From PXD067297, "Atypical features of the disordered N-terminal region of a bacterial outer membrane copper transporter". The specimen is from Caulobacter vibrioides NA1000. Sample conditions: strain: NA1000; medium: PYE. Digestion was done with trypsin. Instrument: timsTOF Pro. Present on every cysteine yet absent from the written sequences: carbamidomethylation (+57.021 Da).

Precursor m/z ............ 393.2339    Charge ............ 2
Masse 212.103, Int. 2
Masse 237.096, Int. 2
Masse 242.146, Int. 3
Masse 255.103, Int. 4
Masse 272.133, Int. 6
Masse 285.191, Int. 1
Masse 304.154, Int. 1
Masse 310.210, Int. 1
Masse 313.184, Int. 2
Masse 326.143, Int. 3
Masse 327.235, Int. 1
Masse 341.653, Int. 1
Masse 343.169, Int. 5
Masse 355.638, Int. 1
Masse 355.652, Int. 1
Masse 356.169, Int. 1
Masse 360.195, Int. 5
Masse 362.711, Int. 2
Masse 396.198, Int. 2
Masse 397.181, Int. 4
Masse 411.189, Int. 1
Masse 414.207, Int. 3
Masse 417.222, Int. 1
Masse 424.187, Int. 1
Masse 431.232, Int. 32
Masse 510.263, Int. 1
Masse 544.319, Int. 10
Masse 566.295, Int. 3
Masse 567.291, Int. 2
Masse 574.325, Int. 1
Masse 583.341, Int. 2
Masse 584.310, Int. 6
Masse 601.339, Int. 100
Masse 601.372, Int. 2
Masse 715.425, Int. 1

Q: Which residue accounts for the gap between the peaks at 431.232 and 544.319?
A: Between the peaks lies a gap of 113.087, matching leucine or isoleucine (L/I), for which the residue mass is 113.084.

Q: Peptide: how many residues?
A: Residue count: 8.

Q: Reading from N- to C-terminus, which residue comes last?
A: That is arginine (R).

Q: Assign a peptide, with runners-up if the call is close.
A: AIGIAANR [0.99]

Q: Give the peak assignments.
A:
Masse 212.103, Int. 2 n/a
Masse 237.096, Int. 2 n/a
Masse 242.146, Int. 3 b3
Masse 255.103, Int. 4 n/a
Masse 272.133, Int. 6 y2-NH3
Masse 285.191, Int. 1 n/a
Masse 304.154, Int. 1 n/a
Masse 310.210, Int. 1 n/a
Masse 313.184, Int. 2 int GIAA
Masse 326.143, Int. 3 n/a
Masse 327.235, Int. 1 n/a
Masse 341.653, Int. 1 n/a
Masse 343.169, Int. 5 y3-NH3
Masse 355.638, Int. 1 n/a
Masse 355.652, Int. 1 n/a
Masse 356.169, Int. 1 n/a
Masse 360.195, Int. 5 y3
Masse 362.711, Int. 2 n/a
Masse 396.198, Int. 2 n/a
Masse 397.181, Int. 4 n/a
Masse 411.189, Int. 1 n/a
Masse 414.207, Int. 3 y4-NH3
Masse 417.222, Int. 1 n/a
Masse 424.187, Int. 1 n/a
Masse 431.232, Int. 32 y4
Masse 510.263, Int. 1 n/a
Masse 544.319, Int. 10 y5
Masse 566.295, Int. 3 n/a
Masse 567.291, Int. 2 n/a
Masse 574.325, Int. 1 n/a
Masse 583.341, Int. 2 n/a
Masse 584.310, Int. 6 y6-NH3
Masse 601.339, Int. 100 y6
Masse 601.372, Int. 2 n/a
Masse 715.425, Int. 1 n/a

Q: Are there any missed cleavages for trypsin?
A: Zero.